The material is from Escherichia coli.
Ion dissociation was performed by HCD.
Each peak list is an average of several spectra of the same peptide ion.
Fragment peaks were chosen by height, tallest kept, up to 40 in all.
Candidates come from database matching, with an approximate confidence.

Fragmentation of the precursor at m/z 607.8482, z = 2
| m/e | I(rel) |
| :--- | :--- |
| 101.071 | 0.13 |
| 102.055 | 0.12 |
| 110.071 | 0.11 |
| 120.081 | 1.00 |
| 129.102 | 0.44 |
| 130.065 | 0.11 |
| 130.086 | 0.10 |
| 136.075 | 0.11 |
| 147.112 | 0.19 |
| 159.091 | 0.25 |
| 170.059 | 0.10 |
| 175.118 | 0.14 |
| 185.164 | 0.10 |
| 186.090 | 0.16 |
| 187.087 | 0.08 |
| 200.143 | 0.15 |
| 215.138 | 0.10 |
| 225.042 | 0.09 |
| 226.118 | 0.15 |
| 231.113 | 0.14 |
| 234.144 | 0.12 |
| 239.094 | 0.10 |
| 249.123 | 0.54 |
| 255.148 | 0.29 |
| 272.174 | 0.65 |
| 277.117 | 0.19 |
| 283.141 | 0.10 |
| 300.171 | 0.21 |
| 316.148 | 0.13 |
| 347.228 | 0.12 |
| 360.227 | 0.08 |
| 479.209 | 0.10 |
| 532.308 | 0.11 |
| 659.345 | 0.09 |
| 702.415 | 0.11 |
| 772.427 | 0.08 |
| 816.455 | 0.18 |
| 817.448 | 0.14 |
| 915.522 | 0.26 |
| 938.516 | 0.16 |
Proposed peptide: WLVNGLTAGGVK
Est. probability: 0.99
Explained intensity: 38%
Bond coverage: 6 of 11
From protein: Maltose/maltodextrin transport system permease protein MalG (malG, P68183)
Residues whose order the peaks leave open: W1-L2, G5-L6, T7-A8, G9-V11
Interpreted peaks: y1-H2O 129.102 | y1-NH3 130.086 | y1 147.112 | immonium W 159.091 | int AGG 186.090 | a2 272.174 | b2 300.171 | y4 360.227 | y6 532.308 | y8 702.415 | y9 816.455 | y9 isotope 817.448 | y10 915.522